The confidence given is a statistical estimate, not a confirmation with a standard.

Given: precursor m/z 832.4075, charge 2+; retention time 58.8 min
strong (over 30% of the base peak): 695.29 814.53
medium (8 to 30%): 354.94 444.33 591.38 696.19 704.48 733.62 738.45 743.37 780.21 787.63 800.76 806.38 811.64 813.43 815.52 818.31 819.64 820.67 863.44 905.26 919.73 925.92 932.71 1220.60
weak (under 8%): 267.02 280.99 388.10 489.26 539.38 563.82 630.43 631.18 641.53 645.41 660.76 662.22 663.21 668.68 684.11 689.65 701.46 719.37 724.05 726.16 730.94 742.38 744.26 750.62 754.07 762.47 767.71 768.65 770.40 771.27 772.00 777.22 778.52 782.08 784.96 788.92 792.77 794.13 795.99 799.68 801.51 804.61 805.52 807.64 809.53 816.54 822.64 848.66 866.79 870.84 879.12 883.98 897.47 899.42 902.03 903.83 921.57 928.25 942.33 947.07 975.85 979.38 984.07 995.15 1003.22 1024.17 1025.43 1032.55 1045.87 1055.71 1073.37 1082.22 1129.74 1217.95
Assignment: (fo)-FVPYYDLFM(ox)PSLK
Match probability: 0.85
Modified residues: formylation on the N-terminus and oxidation on M9 | Elemental formula: C82H114N14O21S | Monoisotopic mass: 1662.8004 Da | Precursor error: +0.0 ppm | Neutral mass: 1662.800 Da | Residues the ladder does not order: F1-V2, P3-Y4, Y5-D6, P10-K13
Ions assigned:
y11 2+: 695.29
b6: 813.43
y4: 444.33
b9: 1220.60
y6: 738.45
y5: 591.38
y9: 1129.74

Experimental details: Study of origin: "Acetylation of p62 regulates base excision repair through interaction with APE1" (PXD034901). Species sampled: Homo sapiens. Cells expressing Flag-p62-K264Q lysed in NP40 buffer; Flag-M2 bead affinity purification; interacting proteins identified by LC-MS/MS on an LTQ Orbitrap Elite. Conditions of this sample: material: cells; genotype: Flag-p62 K264Q (acetylation-mimic) expression; treatment: pull-down bait Flag-p62-K264Q; extract: Flag-M2 affinity purification. The protease used was trypsin. The fragmentation method was CID, and the measurements were made on LTQ Orbitrap Elite. The fragment scans are low resolution (about ±0.5 m/z).